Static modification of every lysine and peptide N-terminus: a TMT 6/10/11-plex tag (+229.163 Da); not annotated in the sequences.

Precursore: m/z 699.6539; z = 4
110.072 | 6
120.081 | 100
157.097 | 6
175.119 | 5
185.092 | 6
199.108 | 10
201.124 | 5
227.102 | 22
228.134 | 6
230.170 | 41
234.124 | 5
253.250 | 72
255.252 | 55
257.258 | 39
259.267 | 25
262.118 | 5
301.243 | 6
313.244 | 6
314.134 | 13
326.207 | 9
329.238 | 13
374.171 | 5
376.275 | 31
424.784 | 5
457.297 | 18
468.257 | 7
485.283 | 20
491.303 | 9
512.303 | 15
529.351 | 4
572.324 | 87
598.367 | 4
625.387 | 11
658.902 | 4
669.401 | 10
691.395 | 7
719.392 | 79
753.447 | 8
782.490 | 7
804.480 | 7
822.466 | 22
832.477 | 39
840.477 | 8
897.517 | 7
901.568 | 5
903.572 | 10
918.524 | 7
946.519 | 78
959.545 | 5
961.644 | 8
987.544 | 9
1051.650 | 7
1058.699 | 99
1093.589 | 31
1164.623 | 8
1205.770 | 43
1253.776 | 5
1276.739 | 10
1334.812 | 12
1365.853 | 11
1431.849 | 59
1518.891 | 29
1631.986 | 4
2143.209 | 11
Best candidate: VQDFLNFAISPEFPLKDK
Estimated confidence: 0.99
Bond coverage: 17 of 17
Source protein: Serine hydroxymethyltransferase (KIW84_015154, A0A9D5H0J0)
Location: 481-498
Residues whose order the peaks leave open: none
Peaks accounted for:
120.081 → F immonium
1058.699 → y5
572.324 → b3
719.392 → b4
946.519 → b6
1431.849 → y8
1205.770 → y6
230.170 → intact tag
832.477 → b5
1093.589 → b7
376.275 → y1
1518.891 → y9
227.102 → internal-PE
457.297 → b2
329.238 → b1
314.134 → internal-SPE
1334.812 → y7
199.108 → internal-PE-CO
491.303 → y2
961.644 → y4
1164.623 → b8
804.480 → a5
918.524 → a6
691.395 → a4
301.243 → a1
228.134 → internal-LN
157.097 → internal-SP-CO
185.092 → internal-SP
201.124 → internal-IS
262.118 → internal-NF
424.784 → y3++
234.124 → internal-NF-CO
374.171 → internal-PEF
1631.986 → y10
658.902 → y7-H2O++

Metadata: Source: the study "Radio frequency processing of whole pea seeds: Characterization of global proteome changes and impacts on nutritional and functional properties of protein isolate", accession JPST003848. The sample was obtained from Lathyrus oleraceus subsp. oleraceus. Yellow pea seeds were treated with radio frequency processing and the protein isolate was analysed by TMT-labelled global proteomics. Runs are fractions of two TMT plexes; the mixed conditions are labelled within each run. Protease: trypsin. Mass spectrometer: Q Exactive.